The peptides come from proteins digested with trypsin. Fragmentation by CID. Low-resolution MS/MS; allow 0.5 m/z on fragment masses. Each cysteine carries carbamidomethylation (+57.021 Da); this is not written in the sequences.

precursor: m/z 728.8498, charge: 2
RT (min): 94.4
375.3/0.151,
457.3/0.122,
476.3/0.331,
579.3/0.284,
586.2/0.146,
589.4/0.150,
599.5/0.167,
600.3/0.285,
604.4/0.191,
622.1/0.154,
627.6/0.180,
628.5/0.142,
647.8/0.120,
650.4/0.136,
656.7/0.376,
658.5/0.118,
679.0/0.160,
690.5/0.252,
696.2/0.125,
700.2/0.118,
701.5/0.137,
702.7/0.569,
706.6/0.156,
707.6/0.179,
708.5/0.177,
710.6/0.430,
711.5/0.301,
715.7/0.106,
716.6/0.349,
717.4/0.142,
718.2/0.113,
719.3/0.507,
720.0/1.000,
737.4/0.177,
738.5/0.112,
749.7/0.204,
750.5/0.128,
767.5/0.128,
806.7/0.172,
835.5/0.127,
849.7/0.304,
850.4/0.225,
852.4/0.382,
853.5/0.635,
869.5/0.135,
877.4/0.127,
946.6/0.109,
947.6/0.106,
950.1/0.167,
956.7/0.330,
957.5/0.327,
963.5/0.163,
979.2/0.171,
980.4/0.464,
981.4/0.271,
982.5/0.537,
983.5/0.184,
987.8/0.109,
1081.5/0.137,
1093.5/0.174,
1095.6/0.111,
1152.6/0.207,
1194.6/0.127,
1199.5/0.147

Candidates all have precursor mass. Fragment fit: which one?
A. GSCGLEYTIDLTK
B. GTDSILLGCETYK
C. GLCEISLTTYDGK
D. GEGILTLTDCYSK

The answer is A. Tally of matched b and y ions: 12 for A, 2 for B, 1 for C and 2 for D.

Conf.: near certain, 99%
Identified fragments: {"y4": 476.3, "y5": 589.4, "y6": 690.5, "y7": 853.5, "y8": 982.5, "y9": 1095.6, "y10": 1152.6, "y11++": 656.7, "b6": 604.4, "b7": 767.5, "b5-H2O": 457.3, "b6-H2O": 586.2, "b8-H2O": 850.4, "b9-H2O": 963.5, "p-H2O++": 720.0, "y8 isotope": 983.5}